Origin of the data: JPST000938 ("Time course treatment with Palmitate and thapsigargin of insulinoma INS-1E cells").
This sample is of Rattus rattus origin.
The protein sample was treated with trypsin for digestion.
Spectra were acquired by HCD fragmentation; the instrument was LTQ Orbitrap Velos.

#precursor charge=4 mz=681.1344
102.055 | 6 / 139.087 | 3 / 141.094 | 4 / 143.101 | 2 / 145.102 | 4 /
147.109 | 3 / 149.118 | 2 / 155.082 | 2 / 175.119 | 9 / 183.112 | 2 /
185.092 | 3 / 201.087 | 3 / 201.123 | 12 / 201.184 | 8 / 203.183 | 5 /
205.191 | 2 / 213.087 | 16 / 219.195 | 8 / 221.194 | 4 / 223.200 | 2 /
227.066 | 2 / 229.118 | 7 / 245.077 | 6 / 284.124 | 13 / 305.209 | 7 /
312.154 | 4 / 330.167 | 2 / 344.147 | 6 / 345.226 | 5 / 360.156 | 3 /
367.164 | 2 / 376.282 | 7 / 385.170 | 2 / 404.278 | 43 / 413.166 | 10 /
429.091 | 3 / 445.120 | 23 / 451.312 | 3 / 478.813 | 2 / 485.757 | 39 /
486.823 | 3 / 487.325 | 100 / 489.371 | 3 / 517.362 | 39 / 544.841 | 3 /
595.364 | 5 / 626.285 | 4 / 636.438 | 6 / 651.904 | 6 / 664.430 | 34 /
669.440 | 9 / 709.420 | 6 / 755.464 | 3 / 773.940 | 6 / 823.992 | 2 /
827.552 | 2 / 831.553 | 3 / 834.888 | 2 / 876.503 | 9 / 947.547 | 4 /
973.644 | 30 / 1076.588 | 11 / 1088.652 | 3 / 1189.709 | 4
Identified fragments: 175.12 -> y1 | 973.64 -> y6 | 487.33 -> y6 2+ | 1088.65 -> y7 | 544.84 -> y7 2+ | 1189.71 -> y8 | 595.36 -> y8 2+ | 651.90 -> y9 2+ | 709.42 -> y10 2+ | 773.94 -> y11 2+ | 404.28 -> b1 | 517.36 -> b2 | 664.43 -> b3 | 876.50 -> b5 | 947.55 -> b6 | 1076.59 -> b7 | 345.23 -> y3-NH3 2+ | 478.81 -> y6-NH3 2+ | 376.28 -> a1 | 489.37 -> a2 | 636.44 -> a3 | 155.08 -> int PG | 185.09 -> int PD-CO | 201.09 -> int AE | 201.12 -> int EV-CO | 213.09 -> int PD | 227.07 -> int ED-H2O | 229.12 -> int EV | 245.08 -> int ED | 284.12 -> int PDA | 312.15 -> int DIT-H2O | 330.17 -> int DIT | 344.15 -> int VED | 360.16 -> int FPD | 413.17 -> int PDAE | 102.06 -> imm(E) | 305.21 -> cleaved tag
Top hit: [+304.2054]-VIFPDAEVEDITDPGLK[+304.2054]VR - 0.99
Mods: an iTRAQ 8-plex tag on the N-terminus and an iTRAQ 8-plex tag on K17 | Error: -4.6 ppm | Matched intensity: 75% | Bonds covered: 13 of 18 | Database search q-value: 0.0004 | Protein: Mitochondrial tRNA methylthiotransferase CDK5RAP1 (Cdk5rap1, Q9JLH6) | Protein positions: 530-548 | Precursor neutral mass: 2720.508 Da | Order taken from the database: P4-D5, P14-V18